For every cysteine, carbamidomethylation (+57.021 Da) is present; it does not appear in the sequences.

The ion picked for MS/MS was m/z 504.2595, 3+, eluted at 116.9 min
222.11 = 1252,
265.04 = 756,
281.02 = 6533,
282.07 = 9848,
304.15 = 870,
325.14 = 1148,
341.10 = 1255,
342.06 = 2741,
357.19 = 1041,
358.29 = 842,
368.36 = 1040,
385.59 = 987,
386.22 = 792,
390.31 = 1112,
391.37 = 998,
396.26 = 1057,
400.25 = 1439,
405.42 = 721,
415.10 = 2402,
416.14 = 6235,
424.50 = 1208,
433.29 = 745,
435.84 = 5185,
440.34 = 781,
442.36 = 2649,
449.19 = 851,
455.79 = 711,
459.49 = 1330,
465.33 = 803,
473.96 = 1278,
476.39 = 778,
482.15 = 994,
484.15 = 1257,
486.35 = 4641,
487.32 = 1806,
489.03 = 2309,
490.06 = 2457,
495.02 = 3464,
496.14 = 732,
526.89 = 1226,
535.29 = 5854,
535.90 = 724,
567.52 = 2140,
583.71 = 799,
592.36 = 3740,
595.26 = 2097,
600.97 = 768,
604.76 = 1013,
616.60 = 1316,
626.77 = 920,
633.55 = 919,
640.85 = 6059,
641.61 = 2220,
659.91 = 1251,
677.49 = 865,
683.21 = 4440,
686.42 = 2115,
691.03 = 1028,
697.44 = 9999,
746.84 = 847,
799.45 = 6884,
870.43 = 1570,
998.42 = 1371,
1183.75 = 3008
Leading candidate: [Carbamyl]-FAHTDAIAQAGGPLV (confidence 0.65)
Precursor neutral mass: 1509.757 Da
Peaks accounted for: 442.36 is y5, 686.42 is b6, 799.45 is b7, 400.25 is b7²⁺, 870.43 is b8, 435.84 is b8²⁺, 998.42 is b9, 535.29 is b10²⁺, 1183.75 is b12, 592.36 is b12²⁺, 640.85 is b13²⁺, 697.44 is b14²⁺, 616.60 is y13-H2O²⁺

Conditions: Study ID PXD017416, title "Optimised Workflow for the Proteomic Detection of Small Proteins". The sample material stems from Bacillus subtilis subsp. subtilis str. 168. The proteins underwent trypsin digestion. Ions fragmented via CID. Fragment tolerance: 0.5 m/z.